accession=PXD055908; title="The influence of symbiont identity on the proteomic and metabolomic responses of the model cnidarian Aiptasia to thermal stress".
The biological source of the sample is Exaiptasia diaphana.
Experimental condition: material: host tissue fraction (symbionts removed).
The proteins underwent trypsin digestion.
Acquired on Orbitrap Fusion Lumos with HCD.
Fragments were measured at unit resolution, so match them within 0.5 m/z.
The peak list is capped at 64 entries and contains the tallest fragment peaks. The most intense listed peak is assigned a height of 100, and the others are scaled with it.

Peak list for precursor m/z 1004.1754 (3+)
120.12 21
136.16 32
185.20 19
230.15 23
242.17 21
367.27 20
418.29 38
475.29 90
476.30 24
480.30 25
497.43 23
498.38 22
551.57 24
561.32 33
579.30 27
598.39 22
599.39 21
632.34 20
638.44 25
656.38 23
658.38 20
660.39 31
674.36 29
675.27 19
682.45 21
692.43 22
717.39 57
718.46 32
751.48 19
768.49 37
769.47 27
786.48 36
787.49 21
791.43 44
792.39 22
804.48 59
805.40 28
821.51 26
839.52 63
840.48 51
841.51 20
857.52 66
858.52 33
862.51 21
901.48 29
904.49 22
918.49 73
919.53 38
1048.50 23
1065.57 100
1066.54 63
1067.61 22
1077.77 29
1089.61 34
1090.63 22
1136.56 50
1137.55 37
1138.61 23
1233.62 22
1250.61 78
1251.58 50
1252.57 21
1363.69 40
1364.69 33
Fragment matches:
418.29	y4
475.29	y5
660.39	y7
717.39	y8
804.48	y9
918.49	y10
1065.57	y11
1136.56	y12
1250.61	y13
1363.69	y14
682.45	y14^2
1077.77	y22^2
230.15	b2
786.48	b8
857.52	b9
901.48	y10-17
1048.50	y11-17
1233.62	y13-17
904.49	y18-18^2
598.39	b6-18
656.38	b7-17
768.49	b8-18
839.52	b9-18
120.12	imm. F
136.16	imm. Y
476.30	y5 13C
787.49	b8 13C
805.40	y9 13C
858.52	b9 13C
919.53	y10 13C
1066.54	y11 13C
1137.55	y12 13C
1251.58	y13 13C
1364.69	y14 13C
Peptide call: QTATLTGLAPGSSYSLVLNAFNSGGQGPSSK 90%
Monoisotopic mass: 3009.5043 Da; Precursor mass error: +0.0 ppm; Intensity explained: 65%; Bond coverage: 13 of 30; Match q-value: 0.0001